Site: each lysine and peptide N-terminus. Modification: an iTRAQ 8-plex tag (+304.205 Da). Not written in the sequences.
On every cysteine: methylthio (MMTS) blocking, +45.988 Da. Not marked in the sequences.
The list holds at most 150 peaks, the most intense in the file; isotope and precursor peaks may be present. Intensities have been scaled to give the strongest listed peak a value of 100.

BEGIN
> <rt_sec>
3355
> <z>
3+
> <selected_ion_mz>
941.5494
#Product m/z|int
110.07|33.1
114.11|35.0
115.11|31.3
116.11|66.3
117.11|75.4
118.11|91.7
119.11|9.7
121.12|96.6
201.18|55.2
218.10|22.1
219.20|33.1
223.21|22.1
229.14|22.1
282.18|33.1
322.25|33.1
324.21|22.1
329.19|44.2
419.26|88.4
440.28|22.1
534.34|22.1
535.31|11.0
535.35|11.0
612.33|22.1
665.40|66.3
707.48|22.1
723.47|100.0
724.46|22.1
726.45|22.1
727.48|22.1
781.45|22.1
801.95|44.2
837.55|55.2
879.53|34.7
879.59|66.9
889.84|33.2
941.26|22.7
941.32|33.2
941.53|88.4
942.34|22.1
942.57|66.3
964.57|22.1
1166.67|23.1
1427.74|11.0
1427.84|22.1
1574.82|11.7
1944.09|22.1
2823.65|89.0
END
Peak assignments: 329.19 y3 +PGR, 440.28 y8²⁺, 419.26 b1 +N, 665.40 b3 +VF, 801.95 b12²⁺, 1944.09 b15 +IID, 282.18 int PAI, 114.11 tag reporter, 115.11 tag reporter, 116.11 tag reporter, 117.11 tag reporter, 118.11 tag reporter, 119.11 tag reporter, 121.12 tag reporter
Peptide matches:
  NVFIIGATNRPDIIDPAILRPGR: 60%

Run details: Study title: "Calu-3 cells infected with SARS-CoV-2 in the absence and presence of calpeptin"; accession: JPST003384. Organism: Homo sapiens. Sample conditions: strain: Calu-3; material: cells. Digestion: trypsin. Measured on TripleTOF 5600.